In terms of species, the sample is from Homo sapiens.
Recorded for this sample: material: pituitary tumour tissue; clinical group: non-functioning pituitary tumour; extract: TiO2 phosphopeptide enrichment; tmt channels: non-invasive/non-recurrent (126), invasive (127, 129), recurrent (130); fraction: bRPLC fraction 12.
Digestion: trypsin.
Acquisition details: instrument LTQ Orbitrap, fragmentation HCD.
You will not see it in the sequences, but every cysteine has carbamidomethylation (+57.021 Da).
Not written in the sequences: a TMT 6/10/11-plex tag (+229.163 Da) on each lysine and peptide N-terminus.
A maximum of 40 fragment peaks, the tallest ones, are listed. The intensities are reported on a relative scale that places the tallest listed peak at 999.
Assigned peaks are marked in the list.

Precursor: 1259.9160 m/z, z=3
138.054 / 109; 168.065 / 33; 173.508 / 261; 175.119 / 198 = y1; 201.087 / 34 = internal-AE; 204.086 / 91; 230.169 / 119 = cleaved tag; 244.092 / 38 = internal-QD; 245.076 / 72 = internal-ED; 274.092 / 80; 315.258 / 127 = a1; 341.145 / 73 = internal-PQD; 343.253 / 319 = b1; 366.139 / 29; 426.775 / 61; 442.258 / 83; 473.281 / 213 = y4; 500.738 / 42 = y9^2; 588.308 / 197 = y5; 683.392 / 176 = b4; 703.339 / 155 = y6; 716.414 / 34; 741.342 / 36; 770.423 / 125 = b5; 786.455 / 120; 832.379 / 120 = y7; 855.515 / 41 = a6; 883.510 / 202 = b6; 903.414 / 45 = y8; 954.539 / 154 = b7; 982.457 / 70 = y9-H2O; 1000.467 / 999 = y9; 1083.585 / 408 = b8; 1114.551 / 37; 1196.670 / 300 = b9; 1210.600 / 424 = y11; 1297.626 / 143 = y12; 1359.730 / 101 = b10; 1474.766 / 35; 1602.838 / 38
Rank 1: IPQDSIAEIYNQCEEQGM(ox)ESPLPAEDDNAIR
Certainty: 0.99
Modifications: oxidation on M18
Molecular formula: C155[13C]4H250N41[15N]O60S2
Matched intensity: 82%
Cleavages seen: 17 of 30
Protein: Nuclear pore complex protein Nup107 (NUP107, P57740)
Location: 715-745
Neutral mass: 3776.726 Da
Residues the ladder does not order: P2-D4, N11-E19, P21-L22, N28-I30